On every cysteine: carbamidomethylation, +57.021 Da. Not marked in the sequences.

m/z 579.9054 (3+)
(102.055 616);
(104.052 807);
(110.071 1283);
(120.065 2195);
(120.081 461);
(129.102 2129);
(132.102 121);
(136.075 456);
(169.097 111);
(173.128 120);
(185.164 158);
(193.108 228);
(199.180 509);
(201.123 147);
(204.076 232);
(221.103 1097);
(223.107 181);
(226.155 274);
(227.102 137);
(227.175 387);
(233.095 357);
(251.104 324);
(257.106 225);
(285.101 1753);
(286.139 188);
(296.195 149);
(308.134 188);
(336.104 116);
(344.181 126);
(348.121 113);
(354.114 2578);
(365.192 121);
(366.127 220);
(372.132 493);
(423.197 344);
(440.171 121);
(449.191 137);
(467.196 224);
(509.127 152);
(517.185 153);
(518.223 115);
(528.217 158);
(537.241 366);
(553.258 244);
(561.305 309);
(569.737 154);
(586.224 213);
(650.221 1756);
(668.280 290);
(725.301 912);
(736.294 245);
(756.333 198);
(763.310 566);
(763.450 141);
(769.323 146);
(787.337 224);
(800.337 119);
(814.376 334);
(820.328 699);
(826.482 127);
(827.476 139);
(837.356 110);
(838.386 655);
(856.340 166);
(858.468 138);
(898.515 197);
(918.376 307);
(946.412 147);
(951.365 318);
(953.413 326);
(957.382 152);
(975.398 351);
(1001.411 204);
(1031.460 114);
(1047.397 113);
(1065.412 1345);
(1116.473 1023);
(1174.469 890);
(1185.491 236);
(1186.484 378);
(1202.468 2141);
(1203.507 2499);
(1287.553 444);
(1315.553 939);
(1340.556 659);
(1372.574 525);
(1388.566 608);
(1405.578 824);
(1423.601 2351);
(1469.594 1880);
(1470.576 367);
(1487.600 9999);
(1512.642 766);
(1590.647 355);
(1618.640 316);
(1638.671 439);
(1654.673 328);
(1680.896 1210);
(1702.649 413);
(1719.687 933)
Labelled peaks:
* 120.065 = y1
* 251.104 = y2
* 366.127 = y3
* 787.337 = y7
* 918.376 = y8
* 975.398 = y9
* 1203.507 = y11
* 1590.647 = y14
* 285.101 = b2
* 372.132 = b3
* 650.221 = b5
* 763.310 = b6
* 820.328 = b7
* 951.365 = b8
* 1065.412 = b9
* 1202.468 = b10
* 1315.553 = b11
* 1372.574 = b12
* 1487.600 = b13
* 1618.640 = b14
* 102.055 = y1-H2O
* 233.095 = y2-H2O
* 348.121 = y3-H2O
* 518.223 = y5-H2O
* 769.323 = y7-H2O
* 957.382 = y9-H2O
* 1185.491 = y11-H2O
* 1186.484 = y11-NH3
* 221.103 = b2-CH4SO
* 308.134 = b3-CH4SO
* 517.185 = b4-H2O
* 586.224 = b5-CH4SO
* 756.333 = b7-CH4SO
* 1001.411 = b9-CH4SO
* 1047.397 = b9-H2O
* 1423.601 = b13-CH4SO
* 1469.594 = b13-H2O
* 1470.576 = b13-NH3
* 257.106 = a2
* 1174.469 = a10
* 1287.553 = a11
* 286.139 = int DLG
* 365.192 = int NHL
* 423.197 = int HLGD
* 440.171 = int GMNH
* 104.052 = imm(M)
* 110.071 = imm(H)
* 136.075 = imm(Y)
Peptide: M(+15.99)HSYDLGMNHLGDMT (confident, 99%)
Formula: C71H108N20O25S3 | Precursor mass error: -0.7 ppm | Cleavages seen: 14 of 14 | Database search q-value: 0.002 | Protein: Cathepsin S (CTSS, P25774) | Position in protein: 70-84 | Residues the ladder does not order: none

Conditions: Sample conditions: organism: Homo sapiens infected with Mycobacterium bovis BCG; strain: THP-1; material: macrophage-like cells (PMA-differentiated); treatment: infection with BCG-GFP; extract: HLA class I-bound peptides (W6/32 immunoprecipitation); fraction: pooled even HPLC fractions. Undigested sample; no protease applied. Instrument: Orbitrap Fusion Lumos.